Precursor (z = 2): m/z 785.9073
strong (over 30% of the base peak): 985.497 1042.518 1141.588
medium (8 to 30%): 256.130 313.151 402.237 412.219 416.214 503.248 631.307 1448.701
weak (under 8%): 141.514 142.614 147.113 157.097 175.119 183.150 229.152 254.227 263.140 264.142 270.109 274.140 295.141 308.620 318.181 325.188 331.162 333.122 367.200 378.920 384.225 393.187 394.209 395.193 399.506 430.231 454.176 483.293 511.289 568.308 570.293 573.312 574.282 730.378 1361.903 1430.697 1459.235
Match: GVSSVVGPSAVGASPGDK
Chance of being right: 99%
Modified residues: none | Protein match: DIS3-like exonuclease 2 (Dis3l2, Q8CI75) | Protein positions: 18-35 | Taxon: Mus musculus | Measured neutral mass: 1569.800 Da | Order not fixed by the main ion series: G1-V2, P8-A10, P15-D17
Assignments: {"1042.518": "y12", "1141.588": "y13", "985.497": "y11", "412.219": "b5-H2O", "416.214": "y4", "313.151": "b4-H2O", "503.248": "y5", "631.307": "y7", "402.237": "a5", "256.130": "internal-PSA", "430.231": "b5", "730.378": "y8", "331.162": "b4", "147.113": "y1", "511.289": "b6-H2O", "157.097": "b2", "574.282": "y6", "568.308": "b7-H2O", "274.140": "internal-VSS", "270.109": "internal-PGD"}

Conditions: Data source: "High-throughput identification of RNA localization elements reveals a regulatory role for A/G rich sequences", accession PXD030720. The sample under study is from Mus musculus. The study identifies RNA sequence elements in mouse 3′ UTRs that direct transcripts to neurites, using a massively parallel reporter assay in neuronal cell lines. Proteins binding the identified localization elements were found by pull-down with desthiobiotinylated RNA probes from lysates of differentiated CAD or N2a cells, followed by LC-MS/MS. Conditions of this sample: material: RNA pull-down eluate from differentiated neuronal cell lysate; extract: desthiobiotinylated RNA affinity purification. The peptides come from proteins digested with trypsin. Data were collected on Q Exactive HF. Fragment peaks have been charge-reduced to 1+ wherever their charge could be determined.